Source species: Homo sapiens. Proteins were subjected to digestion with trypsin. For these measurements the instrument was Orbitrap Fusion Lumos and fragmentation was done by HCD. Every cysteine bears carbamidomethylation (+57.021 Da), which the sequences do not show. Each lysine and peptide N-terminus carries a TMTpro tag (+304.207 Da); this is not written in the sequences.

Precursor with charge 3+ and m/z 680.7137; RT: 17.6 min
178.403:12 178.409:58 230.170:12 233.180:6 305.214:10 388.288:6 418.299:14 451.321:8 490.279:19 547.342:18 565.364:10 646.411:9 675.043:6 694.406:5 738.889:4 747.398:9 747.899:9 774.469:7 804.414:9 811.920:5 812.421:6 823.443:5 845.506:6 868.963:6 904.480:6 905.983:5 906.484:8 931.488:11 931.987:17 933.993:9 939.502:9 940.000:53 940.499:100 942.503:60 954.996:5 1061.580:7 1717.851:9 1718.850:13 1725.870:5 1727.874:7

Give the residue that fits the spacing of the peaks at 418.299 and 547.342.
Difference 129.043, in line with glutamate (E) (residue mass 129.043).

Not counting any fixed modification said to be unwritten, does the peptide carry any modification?
Nope.

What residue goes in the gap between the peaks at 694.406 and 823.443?
The residue mass of glutamate (E) is 129.043, which matches the gap of 129.037.

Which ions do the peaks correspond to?
y1 +K: 451.321
y2 +N: 565.364
y3 +E: 694.406
y4 +E: 823.443
y5++ +R: 490.279
y10++: 747.398
y11++ +E: 811.920
b1 +L: 418.299
b2 +E: 547.342
b3 +V: 646.411
b4 +Q: 774.469
b5 +A: 845.506
b7 +TD: 1061.580
y10-NH3++: 738.889
parent-NH3+++: 675.043
intact tag: 305.214
y10++ iso1: 747.899
y11++ iso1: 812.421

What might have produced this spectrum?
LEVQATDREENK
Estimated probability: 0.99
Could also be: nothing close

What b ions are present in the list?
b1, b2, b3, b4, b5 and b7.

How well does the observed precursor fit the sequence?
Calculated m/z 680.7121 implies an error of +2.4 ppm.

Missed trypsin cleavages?
1, after R8.